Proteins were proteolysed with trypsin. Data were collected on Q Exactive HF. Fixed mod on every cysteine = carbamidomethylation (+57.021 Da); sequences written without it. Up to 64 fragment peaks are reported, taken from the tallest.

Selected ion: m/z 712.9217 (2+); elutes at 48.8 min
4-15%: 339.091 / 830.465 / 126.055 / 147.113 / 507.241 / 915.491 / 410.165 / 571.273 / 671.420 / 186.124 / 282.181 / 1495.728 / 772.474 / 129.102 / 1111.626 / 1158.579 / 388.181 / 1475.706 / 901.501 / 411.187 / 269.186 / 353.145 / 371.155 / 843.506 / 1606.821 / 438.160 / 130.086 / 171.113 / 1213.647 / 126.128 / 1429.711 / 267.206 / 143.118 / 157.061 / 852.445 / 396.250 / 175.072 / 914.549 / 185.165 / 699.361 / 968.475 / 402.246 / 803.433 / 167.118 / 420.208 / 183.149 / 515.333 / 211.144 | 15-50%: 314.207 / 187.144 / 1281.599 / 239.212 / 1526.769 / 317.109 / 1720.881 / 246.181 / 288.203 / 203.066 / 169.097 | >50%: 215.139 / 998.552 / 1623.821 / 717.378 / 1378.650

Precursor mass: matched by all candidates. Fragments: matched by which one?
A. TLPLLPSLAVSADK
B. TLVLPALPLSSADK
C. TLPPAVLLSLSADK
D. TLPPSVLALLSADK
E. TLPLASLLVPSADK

Candidate B: TLVLPALPLSSADK.

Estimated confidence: 0.99
Fragment annotation:
- 147.113: y1
- 420.208: y4
- 507.241: y5
- 717.378: y7
- 830.465: y8
- 901.501: y9
- 998.552: y10
- 1111.626: y11
- 215.139: b2
- 314.207: b3
- 129.102: y1-H2O
- 130.086: y1-NH3
- 699.361: y7-H2O
- 187.144: a2
- 282.181: internal LPA
- 571.273: internal PLSSAD